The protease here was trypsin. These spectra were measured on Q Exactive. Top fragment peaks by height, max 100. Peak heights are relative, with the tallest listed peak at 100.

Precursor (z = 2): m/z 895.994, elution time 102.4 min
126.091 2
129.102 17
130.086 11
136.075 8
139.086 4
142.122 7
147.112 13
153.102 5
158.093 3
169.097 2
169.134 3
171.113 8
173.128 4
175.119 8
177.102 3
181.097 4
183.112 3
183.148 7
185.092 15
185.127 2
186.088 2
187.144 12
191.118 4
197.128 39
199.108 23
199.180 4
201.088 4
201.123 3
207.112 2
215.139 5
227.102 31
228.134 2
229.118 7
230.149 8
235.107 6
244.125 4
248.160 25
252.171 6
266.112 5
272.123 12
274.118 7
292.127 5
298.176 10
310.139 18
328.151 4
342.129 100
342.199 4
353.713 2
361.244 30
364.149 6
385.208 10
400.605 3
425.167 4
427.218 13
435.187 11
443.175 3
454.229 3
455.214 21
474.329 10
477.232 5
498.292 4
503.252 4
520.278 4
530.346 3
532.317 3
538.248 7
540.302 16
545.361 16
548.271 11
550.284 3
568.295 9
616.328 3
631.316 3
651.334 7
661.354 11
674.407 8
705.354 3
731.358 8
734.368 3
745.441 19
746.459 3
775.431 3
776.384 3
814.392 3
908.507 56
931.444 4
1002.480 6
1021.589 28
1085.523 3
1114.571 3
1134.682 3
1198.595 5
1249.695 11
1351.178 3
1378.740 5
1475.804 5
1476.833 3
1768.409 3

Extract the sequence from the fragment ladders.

The precursor at m/z 895.994 with charge 2+ has a neutral mass of 1789.973 Da.

Start at 19.018 (water plus a proton) and follow the y series from the C-terminus:
y1 147.112: +128.094 = K
y2 248.160: +101.048 = T
y3 361.244: +113.084 = L/I
y4 474.329: +113.085 = L/I
y5 545.361: +71.032 = A
y6 674.407: +129.046 = E
y7 745.441: +71.034 = A
y8 908.507: +163.066 = Y
y9 1021.589: +113.082 = L/I
y10 1134.682: +113.093 = L/I
y11 1249.695: +115.013 = D
y12 1378.740: +129.045 = E
y13 1475.804: +97.064 = P
Beyond the last y ion, up to the whole peptide (MH+): 315.18 = a gap, left open

Sequence with mass gaps: <315.18>PEDLLYAEALLTK. I and L are not distinguished.

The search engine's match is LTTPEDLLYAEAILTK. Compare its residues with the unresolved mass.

LTT accounts for the 315.18 gap (calc. 315.179).
Its calculated mass is 1789.971 Da, and the precursor gives 1789.973.

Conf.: almost certain, 99%
Interpreted peaks: 147.112 (y1), 248.160 (y2), 361.244 (y3), 474.329 (y4), 545.361 (y5), 674.407 (y6), 745.441 (y7), 908.507 (y8), 1021.589 (y9), 1134.682 (y10), 1249.695 (y11), 1378.740 (y12), 1475.804 (y13), 215.139 (b2), 129.102 (y1-H2O), 130.086 (y1-NH3), 230.149 (y2-H2O), 197.128 (b2-H2O), 298.176 (b3-H2O), 187.144 (a2), 272.123 (internal AEA), 310.139 (internal TPE-H2O), 328.151 (internal TPE), 342.129 (internal PED), 342.199 (internal DLL), 364.149 (internal YAE), 385.208 (internal AEAI), 435.187 (internal YAEA), 443.175 (internal TPED), 455.214 (internal PEDL), 477.232 (internal LYAE), 568.295 (internal PEDLL), 731.358 (internal PEDLLY), 136.075 (immonium Y)